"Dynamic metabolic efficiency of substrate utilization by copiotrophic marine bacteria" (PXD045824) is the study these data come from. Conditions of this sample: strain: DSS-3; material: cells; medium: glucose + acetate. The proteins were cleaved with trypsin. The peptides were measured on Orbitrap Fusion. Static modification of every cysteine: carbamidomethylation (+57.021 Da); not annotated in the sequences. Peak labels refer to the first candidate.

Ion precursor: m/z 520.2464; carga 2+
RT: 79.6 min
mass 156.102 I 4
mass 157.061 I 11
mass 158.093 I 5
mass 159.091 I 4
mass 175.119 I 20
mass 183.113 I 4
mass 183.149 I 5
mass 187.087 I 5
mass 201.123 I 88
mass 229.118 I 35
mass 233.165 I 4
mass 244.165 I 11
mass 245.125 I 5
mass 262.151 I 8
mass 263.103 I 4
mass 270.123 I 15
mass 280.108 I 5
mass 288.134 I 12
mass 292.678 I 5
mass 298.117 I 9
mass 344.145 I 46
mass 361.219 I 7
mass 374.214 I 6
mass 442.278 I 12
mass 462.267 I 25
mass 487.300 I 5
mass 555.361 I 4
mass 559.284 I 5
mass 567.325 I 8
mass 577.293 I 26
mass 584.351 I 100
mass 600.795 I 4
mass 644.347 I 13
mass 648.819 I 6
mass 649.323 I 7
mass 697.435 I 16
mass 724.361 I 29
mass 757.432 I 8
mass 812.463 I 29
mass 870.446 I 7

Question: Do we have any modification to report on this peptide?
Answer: No, nothing to report.

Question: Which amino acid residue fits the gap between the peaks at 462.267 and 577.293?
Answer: gap=115.026; residue=aspartate (D); residue mass=115.027

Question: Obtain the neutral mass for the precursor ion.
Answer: Result 1038.478 Da; calc: (m/z − 1.00728) × 2.

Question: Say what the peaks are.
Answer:
ion	m/z
y6+	724.361
y5+	577.293
y4+	462.267
y1+	175.119
a2+	288.134
b2-H2O+	298.117
y2+	262.151
y3+	361.219
y2-NH3+	245.125
y1-NH3+	158.093
y5-H2O+	559.284
Imm-W	159.091

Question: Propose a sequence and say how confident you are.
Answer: EWFDTVSR
Reliability: almost certain, 99%
Another precursor seems to contribute: DIDIPLAQR (2+), giving b2+ 229.118, b3+ 344.145, y3+ 374.214, y4+ 487.300, y5+ 584.351, y6+ 697.435, y7+ 812.463